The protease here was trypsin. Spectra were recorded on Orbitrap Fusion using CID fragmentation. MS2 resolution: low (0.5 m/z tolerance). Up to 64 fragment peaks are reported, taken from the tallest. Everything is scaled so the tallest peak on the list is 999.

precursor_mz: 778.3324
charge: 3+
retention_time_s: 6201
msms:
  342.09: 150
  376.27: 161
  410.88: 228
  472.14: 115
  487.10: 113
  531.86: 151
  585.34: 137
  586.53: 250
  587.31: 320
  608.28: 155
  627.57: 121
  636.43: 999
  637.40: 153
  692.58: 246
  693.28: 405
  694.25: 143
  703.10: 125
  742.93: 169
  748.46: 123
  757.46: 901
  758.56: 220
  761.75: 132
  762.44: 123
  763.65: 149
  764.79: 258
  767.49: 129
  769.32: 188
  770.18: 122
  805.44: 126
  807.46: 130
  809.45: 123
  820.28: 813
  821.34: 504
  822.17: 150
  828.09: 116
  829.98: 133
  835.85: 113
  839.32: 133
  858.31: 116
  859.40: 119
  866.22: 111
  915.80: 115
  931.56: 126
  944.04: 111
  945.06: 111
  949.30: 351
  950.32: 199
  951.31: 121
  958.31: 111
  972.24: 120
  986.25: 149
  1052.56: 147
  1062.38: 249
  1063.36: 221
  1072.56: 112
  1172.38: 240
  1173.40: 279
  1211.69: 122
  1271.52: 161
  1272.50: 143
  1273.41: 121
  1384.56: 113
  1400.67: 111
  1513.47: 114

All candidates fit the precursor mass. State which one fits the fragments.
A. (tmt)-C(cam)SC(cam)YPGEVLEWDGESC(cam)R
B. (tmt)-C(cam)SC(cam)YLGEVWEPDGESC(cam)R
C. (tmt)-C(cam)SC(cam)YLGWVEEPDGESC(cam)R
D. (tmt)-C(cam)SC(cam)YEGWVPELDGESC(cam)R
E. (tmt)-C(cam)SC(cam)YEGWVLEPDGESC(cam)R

Answer: E
Tally of matched b and y ions: 4 for A, 9 for B, 9 for C, 10 for D and 15 for E.

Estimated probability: 99%
Fragment ions: {"y_5": 608.28, "y_7 +PD": 820.28, "y_8 +E": 949.30, "y_9 +L": 1062.38, "y_9^2": 531.86, "y_12^2 +GWV": 703.10, "y_13^2 +E": 767.49, "y_16^2 +SC(cam)Y": 972.24, "b_6": 986.25, "b_7 +W": 1172.38, "b_8 +V": 1271.52, "b_8^2": 636.43, "b_9 +L": 1384.56, "b_9^2": 693.28, "b_10^2 +E": 757.46, "b_10-H2O^2": 748.46, "a_6": 958.31, "y_7 13C": 821.34, "y_8 13C": 950.32, "b_8 13C": 1272.50}